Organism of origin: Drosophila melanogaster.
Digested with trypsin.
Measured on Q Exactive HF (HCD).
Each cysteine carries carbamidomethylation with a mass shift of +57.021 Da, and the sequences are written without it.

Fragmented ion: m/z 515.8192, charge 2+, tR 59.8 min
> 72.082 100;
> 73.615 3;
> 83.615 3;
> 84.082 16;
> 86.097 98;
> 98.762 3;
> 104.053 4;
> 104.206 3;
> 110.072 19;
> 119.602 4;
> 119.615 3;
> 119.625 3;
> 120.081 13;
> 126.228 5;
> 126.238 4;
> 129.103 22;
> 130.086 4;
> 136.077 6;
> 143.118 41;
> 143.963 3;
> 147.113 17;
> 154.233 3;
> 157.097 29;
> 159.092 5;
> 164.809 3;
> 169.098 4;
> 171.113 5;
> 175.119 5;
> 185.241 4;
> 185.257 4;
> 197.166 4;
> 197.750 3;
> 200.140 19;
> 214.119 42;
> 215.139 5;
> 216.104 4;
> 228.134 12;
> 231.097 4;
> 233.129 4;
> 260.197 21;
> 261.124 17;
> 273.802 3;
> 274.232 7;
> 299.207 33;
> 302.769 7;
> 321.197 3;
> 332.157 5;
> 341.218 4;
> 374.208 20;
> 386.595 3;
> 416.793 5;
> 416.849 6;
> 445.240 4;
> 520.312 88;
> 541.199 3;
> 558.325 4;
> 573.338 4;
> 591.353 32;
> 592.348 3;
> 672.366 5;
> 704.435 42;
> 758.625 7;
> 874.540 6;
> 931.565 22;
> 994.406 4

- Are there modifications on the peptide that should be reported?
  Modifications to report: none.

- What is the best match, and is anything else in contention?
    VGGILAPYLK - very high

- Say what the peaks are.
  Imm-V	72.08
Imm-K-NH3	84.08
Imm-L/I	86.10
a2	129.10
y1-NH3	130.09
Imm-Y	136.08
internal GI-CO	143.12
y1	147.11
b2	157.10
internal AP	169.10
internal GI	171.11
b3	214.12
internal GGI	228.13
internal PY-CO	233.13
y2	260.20
internal PY	261.12
internal GGIL	341.22
internal PYL	374.21
y4	520.31
y5	591.35
y6	704.44
y8	874.54
y9	931.57

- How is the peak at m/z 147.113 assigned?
  At m/z 147.113: y1, corresponding to the last residue (K), charge 1+.